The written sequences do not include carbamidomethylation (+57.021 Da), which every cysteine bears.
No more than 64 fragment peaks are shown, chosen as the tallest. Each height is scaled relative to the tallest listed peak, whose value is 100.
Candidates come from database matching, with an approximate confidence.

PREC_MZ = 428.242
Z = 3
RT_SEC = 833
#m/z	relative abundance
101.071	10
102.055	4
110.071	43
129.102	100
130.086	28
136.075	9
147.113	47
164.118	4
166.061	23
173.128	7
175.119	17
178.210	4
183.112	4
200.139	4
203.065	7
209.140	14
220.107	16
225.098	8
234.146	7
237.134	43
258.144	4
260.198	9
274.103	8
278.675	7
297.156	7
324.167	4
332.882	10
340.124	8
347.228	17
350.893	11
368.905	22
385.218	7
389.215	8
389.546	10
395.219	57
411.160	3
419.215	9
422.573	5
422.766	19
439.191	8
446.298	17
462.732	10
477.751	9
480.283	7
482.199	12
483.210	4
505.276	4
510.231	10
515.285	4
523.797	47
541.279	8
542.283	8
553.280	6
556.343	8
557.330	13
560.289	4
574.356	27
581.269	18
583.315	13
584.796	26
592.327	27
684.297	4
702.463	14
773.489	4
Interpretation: VHSDAAKQVSIK
Confidence: 99%
Modified residues: none
Monoisotopic mass: 1281.7041 Da
Bond coverage: 11 of 11
Termini: one end was not made by the enzyme
Peak assignments: 101.07 imm. Q, 110.07 imm. H, 129.10 y1-H2O, 130.09 y1-NH3, 147.11 y1, 200.14 int AK, 203.07 int SD, 209.14 a2, 225.10 int HS, 237.13 b2, 260.20 y2, 274.10 int SDA, 278.68 y5-H2O 2+, 324.17 b3, 340.12 int HSD, 347.23 y3, 395.22 y11 3+, 411.16 int HSDA, 419.22 b8 2+, 422.77 y8 2+, 439.19 b4, 446.30 y4, 480.28 y9 2+, 510.23 b5, 515.29 y10-NH3 2+, 523.80 y10 2+, 553.28 a6, 556.34 y5-H2O, 557.33 y5-NH3, 560.29 b11-NH3 2+, 574.36 y5, 581.27 b6, 583.32 y11-H2O 2+, 592.33 y11 2+, 773.49 y7

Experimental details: Sample details: run type: standard; material: synthetic tryptic peptide pool. Instrument: Orbitrap Fusion ETD, HCD. These are synthetic peptides, not a digest.